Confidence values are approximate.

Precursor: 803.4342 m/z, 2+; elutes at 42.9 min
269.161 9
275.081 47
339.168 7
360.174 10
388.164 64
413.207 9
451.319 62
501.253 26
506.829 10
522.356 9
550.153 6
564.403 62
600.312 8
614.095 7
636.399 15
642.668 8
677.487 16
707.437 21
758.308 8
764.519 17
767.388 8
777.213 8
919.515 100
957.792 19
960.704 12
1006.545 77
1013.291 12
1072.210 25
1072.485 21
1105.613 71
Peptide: NC[Carbamidomethyl]IIVSPDAGGAK[TMTpro] 99%
Formula: C62[13C]7H117N17[15N]2O22S; Monoisotopic mass: 1604.8517 Da; Mass error: +1.3 ppm; Intensity explained: 66%; Bonds covered: 9 of 12; Order not fixed by the main ion series: N1-C2, P7-D8
Fragment annotation: b2 at 275.081 | a3 at 360.174 | b3 at 388.164 | y1 at 451.319 | b4 at 501.253 | y2 at 522.356 | b5 at 600.312 | y4 at 636.399 | y5 at 707.437 | y7 at 919.515 | y8 at 1006.545 | y9 at 1105.613

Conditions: The sample was obtained from Homo sapiens. Sample details: run type: fraction series; extract: whole proteome (no phospho-enrichment); tmt channels: vehicle (DMSO) or ALK inhibitor (AL1), monoculture or coculture with fibroblasts, 4 replicates each; fraction: 08. Digestion protease: trypsin. The instrument in this experiment was Q Exactive.